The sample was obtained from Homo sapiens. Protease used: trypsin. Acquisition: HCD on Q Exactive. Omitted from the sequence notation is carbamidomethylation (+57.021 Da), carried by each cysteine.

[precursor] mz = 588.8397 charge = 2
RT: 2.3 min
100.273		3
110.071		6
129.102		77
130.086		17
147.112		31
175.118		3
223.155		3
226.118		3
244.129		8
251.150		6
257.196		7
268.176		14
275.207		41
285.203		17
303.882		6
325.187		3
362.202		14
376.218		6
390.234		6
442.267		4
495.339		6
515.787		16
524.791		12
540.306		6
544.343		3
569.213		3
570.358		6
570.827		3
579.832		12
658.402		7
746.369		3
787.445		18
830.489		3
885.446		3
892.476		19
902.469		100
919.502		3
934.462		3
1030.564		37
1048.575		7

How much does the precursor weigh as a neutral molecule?
1175.665 Da = 2 × (m/z − 1.00728).

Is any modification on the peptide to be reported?
No reportable modification.

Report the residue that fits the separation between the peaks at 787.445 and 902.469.
Observed 115.024, residue mass 115.027, matched to aspartate (D).

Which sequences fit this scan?
* KRPIYEDKK - 99%

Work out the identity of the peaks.
y1-H2O (129.102), y1-NH3 (130.086), y1 (147.112), internal DK (244.129), y2-H2O (257.196), b2-NH3 (268.176), y2 (275.207), b2 (285.203), y3 (390.234), b4 (495.339), b8++ (515.787), y8++ (524.791), prec-H2O++ (579.832), b5 (658.402), internal PIYEDK (746.369), b6 (787.445), b7-NH3 (885.446), y7 (892.476), b7 (902.469), b8 (1030.564), y8 (1048.575)

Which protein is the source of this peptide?
Eukaryotic translation initiation factor 5B (EIF5B, O60841), residues 442 to 450.

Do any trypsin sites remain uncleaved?
2, on the C-terminal side of K1 and K8.

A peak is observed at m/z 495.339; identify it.
For m/z 495.339, the assignment is b4: the first 4 residues (KRPI), charge 1+.

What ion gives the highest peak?
m/z 902.469 is b7: the first 7 residues (KRPIYED), charge 1+.